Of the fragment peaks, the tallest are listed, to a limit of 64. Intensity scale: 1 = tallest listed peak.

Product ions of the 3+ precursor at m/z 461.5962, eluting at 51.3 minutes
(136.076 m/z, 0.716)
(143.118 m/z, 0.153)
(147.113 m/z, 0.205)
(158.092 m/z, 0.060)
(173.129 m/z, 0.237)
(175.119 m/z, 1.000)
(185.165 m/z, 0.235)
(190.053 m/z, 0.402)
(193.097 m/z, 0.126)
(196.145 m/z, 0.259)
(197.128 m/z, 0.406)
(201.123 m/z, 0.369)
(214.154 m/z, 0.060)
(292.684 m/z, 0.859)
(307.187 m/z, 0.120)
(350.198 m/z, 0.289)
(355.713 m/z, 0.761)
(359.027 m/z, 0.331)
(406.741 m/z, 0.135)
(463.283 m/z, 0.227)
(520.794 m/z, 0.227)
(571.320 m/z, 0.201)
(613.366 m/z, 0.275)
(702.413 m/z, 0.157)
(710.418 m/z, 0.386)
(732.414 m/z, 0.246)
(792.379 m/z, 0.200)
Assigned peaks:
175.119,y1 +R
292.684,y5++
350.198,y6++ +D
406.741,y7++ +I
463.283,y8++ +L
520.794,y9++ +N[Deamidated]
571.320,y10++ +T
158.092,y1-NH3
214.154,a2
First choice: QITN[Deamidated]LIDGVRPR
Probability correct: 98%
Calculated mass: 1381.7678 Da | Matched intensity: 35% | Bond coverage: 7 of 11 | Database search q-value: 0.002 | Order not fixed by the main ion series: Q1-I2, G8-P11

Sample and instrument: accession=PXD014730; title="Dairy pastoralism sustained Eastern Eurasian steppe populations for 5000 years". Experimental condition: organism: Homo sapiens (ancient); material: dental calculus; extract: demineralized, SP3 protein extraction. The digest was prepared with trypsin. Tandem mass spectra were obtained on Q Exactive.